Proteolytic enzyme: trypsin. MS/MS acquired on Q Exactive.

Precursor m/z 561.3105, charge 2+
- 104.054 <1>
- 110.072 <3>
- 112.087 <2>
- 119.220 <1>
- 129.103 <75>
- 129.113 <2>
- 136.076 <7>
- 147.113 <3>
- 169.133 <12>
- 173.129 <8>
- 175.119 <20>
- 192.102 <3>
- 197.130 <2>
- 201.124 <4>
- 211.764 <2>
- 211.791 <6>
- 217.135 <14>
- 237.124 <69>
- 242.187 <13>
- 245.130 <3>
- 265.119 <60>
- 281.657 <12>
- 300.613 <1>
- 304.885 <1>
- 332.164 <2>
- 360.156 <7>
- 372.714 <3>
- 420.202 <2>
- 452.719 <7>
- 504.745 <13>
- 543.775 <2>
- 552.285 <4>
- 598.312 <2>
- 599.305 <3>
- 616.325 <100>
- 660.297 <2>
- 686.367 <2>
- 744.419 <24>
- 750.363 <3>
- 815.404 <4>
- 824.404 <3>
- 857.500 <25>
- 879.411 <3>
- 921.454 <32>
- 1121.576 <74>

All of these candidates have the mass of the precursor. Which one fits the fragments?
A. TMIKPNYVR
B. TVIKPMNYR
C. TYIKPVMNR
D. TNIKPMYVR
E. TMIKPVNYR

Pick C, TYIKPVMNR.

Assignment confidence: near certain, 99%
Matched peaks: immonium M = 104.054 | immonium R-NH3 = 112.087 | immonium R = 129.113 | immonium Y = 136.076 | int PV-CO = 169.133 | y1 = 175.119 | int PV = 197.130 | a2 = 237.124 | int IK = 242.187 | b2 = 265.119 | y6++ = 372.714 | y3 = 420.202 | y5 = 616.325 | y6 = 744.419 | y7 = 857.500